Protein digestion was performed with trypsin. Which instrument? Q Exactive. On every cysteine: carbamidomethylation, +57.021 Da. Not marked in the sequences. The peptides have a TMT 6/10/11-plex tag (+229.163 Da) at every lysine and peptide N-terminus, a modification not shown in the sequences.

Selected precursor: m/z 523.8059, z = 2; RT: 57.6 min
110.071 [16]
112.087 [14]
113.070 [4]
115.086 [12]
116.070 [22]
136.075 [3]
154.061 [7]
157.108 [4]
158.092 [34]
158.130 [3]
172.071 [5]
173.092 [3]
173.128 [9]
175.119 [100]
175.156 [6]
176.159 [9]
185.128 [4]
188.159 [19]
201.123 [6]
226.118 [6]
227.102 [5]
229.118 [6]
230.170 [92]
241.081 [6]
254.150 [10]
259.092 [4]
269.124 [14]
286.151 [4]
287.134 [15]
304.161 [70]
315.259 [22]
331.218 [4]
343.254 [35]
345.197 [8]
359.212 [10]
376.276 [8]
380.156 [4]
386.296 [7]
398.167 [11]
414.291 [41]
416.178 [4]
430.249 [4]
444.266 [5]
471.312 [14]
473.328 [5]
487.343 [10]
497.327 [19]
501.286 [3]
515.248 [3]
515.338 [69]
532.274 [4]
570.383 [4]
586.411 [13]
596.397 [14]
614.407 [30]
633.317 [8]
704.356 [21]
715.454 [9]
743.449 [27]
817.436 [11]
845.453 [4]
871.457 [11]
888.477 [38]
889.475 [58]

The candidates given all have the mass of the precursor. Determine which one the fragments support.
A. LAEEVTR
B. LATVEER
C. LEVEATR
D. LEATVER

B fits best. Matched fragment ions of the b and y series: 5 for A, 10 for B, 3 for C and 5 for D.

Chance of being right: 0.99
Assigned peaks: {"y1": 175.119, "y2": 304.161, "y4": 532.274, "y5": 633.317, "y6": 704.356, "b1": 343.254, "b2": 414.291, "b3": 515.338, "b4": 614.407, "b5": 743.449, "y1-H2O": 157.108, "y1-NH3": 158.092, "y2-H2O": 286.151, "y2-NH3": 287.134, "y3-NH3": 416.178, "y4-NH3": 515.248, "b3-H2O": 497.327, "b4-H2O": 596.397, "a1": 315.259, "a2": 386.296, "a3": 487.343, "a4": 586.411, "a5": 715.454, "int AT": 173.092, "int TV-CO": 173.128, "int TV": 201.123, "int VE": 229.118, "int EE-H2O": 241.081, "int EE": 259.092, "imm. R-NH3": 112.087, "tag ion": 230.170}